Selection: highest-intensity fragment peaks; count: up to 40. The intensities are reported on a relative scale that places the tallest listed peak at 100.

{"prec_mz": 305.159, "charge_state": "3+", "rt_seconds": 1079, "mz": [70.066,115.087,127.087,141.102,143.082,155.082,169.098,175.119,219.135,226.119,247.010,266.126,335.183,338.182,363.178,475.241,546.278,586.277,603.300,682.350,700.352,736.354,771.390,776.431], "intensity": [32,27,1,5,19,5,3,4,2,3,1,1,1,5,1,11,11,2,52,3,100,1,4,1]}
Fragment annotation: 175.119 (y1+ +R) | 338.182 (y2+ +Y) | 475.241 (y3+ +H) | 546.278 (y4+ +A) | 603.300 (y5+ +G) | 700.352 (y6+ +P) | 771.390 (y7+ +A) | 143.082 (b2+ +AA) | 586.277 (y5-NH3+) | 115.087 (a2+) | 127.087 (int PG-CO) | 141.102 (int AP-CO) | 155.082 (int PG) | 169.098 (int AP) | 226.119 (int APG) | 266.126 (int GAH) | 363.178 (int PGAH) | 70.066 (imm(P))
Sequence: AAAPGAHYR 0.99
Modifications: none
Elemental formula: C40H60N14O11
Monoisotopic mass: 912.4566 Da
Backbone bonds with an ion: 7 of 8
Protein match: Protein FAM222B (FAM222B, Q8WU58)
Species: Homo sapiens
Measured neutral mass: 912.455 Da
Residues whose order the peaks leave open: none

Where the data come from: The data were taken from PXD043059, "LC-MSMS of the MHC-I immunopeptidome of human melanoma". Sample organism: Homo sapiens. The peptides were not produced by a protease digestion step. Instrument used: orbitrap.